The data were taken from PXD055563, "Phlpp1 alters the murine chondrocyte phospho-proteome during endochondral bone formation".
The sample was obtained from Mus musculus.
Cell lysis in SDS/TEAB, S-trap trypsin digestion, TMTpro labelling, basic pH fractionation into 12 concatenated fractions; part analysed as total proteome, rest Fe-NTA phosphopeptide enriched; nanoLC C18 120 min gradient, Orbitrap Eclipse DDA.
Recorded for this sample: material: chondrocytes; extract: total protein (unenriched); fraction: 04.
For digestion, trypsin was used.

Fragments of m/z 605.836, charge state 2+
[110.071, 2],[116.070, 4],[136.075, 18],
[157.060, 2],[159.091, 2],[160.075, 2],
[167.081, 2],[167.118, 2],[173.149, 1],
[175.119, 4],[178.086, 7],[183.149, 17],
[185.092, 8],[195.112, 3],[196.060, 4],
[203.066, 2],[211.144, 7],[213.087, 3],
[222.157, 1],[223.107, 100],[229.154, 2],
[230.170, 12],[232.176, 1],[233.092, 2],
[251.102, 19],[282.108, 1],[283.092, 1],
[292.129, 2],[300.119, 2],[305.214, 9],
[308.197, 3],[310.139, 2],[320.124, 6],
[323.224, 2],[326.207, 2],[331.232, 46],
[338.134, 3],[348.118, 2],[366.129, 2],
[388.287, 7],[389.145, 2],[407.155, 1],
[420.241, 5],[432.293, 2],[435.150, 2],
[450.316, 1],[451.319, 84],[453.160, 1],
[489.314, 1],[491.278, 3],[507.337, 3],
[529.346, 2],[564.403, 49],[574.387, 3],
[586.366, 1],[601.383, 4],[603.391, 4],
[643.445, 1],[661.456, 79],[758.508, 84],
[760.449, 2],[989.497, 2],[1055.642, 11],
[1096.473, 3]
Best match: SYSDPPLK(+304.21) [99%]
Calculated mass: 1209.6566 Da
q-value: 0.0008
Protein: Heterogeneous nuclear ribonucleoprotein F (Hnrnpf, Q9Z2X1)
Protein positions: 193-200
Assigned peaks: y1 (451.32); y2 (564.40); y3 (661.46); y4 (758.51); b2 (251.10); b3 (338.13); b4 (453.16); y3-H2O (643.45); b2-H2O (233.09); b3-H2O (320.12); b4-H2O (435.15); a2 (223.11); a3 (310.14); internal PP-CO (167.12); internal PL-CO (183.15); internal DP-CO (185.09); internal PP (195.11); internal SD (203.07); internal PL (211.14); internal DP (213.09); internal SDP-H2O (282.11); internal SDP (300.12); internal PPL (308.20); internal YSD-H2O (348.12); internal YSD (366.13); imm. Y (136.08); cleaved tag (305.21)